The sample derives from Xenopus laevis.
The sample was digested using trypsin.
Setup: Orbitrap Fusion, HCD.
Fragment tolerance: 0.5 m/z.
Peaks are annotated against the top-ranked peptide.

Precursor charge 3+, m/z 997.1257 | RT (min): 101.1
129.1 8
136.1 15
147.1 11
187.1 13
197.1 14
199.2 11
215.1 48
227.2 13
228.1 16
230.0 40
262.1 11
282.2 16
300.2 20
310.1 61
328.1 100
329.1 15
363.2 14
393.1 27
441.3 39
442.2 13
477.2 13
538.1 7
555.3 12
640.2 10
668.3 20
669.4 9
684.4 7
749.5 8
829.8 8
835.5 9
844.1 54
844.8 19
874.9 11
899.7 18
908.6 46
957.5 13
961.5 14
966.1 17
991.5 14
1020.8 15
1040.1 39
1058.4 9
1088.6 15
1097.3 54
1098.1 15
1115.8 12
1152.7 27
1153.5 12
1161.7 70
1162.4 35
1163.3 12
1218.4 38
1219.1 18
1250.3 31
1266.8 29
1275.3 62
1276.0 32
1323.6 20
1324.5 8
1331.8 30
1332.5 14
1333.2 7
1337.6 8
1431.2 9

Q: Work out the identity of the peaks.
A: 147.1 is y1 +K, 262.1 is y2 +D, 363.2 is y3 +T, 477.2 is y4 +N, 640.2 is y5 +Y, 844.1 is y14++, 908.6 is y15++ +E, 966.1 is y16++ +D, 1097.3 is y18++ +DF, 1161.7 is y19++ +E, 1218.4 is y20++ +L, 1275.3 is y21++ +N, 1331.8 is y22++ +L, 215.1 is b2 +(+42.01)-AT, 328.1 is b3 +L, 441.3 is b4 +L, 555.3 is b5 +N, 668.3 is b6 +L, 129.1 is y1-H2O, 197.1 is b2-H2O, 310.1 is b3-H2O, 538.1 is b5-NH3, 187.1 is a2, 300.2 is a3, 136.1 is imm(Y), 442.2 is b4 M+1, 669.4 is b6 M+1

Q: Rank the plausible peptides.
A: (+42.01)-ATLLNLEDFDEPETRPDTSYYNTDK (prob. 99%)